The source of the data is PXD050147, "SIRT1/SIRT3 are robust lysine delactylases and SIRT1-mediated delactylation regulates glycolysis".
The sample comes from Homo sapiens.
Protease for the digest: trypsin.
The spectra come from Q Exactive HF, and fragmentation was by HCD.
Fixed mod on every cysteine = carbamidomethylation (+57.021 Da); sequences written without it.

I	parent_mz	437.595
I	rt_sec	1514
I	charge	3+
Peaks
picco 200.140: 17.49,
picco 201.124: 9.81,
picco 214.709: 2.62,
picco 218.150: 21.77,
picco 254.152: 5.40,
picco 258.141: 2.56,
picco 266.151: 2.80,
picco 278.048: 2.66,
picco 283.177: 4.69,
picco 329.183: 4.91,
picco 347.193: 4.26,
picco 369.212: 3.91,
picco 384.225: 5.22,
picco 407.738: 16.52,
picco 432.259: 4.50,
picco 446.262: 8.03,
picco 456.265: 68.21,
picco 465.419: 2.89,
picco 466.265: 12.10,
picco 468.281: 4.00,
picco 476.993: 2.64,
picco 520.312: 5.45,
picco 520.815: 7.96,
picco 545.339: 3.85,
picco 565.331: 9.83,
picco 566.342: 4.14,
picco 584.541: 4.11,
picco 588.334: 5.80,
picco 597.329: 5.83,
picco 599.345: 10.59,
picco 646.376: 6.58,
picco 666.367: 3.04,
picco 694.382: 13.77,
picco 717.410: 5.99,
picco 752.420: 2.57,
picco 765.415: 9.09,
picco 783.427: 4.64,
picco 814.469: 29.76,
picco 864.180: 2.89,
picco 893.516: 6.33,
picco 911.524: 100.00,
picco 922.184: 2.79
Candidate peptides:
  LSAKPPAK[+72.0211]VEAK | 0.90
PTMs: lactylation on K8
Monoisotopic mass: 1309.7606 Da
Explained intensity: 84%
Bond coverage: 10 of 11
Protein match: Non-histone chromosomal protein HMG-14 (HMGN1, P05114)
Location: 24-35
Taxon: Homo sapiens
Precursor neutral mass: 1309.763 Da
Order not shown by the fragments: A11-K12
Labelled peaks: 200.140 is y2-H2O; 201.124 is b2; 218.150 is y2; 254.152 is b3-H2O; 266.151 is PPA internal; 329.183 is y3-H2O; 347.193 is y3; 369.212 is PAK[+72.0211] internal; 384.225 is SAKP internal; 407.738 is y7(2+); 446.262 is y4; 456.265 is y8(2+); 466.265 is PPAK[+72.0211] internal; 468.281 is PAK[+72.0211]V internal; 520.312 is y9(2+); 565.331 is PPAK[+72.0211]V internal; 597.329 is PAK[+72.0211]VE internal; 599.345 is y11(2+); 646.376 is y5; 694.382 is PPAK[+72.0211]VE internal; 717.410 is y6; 814.469 is y7; 893.516 is y8-H2O; 911.524 is y8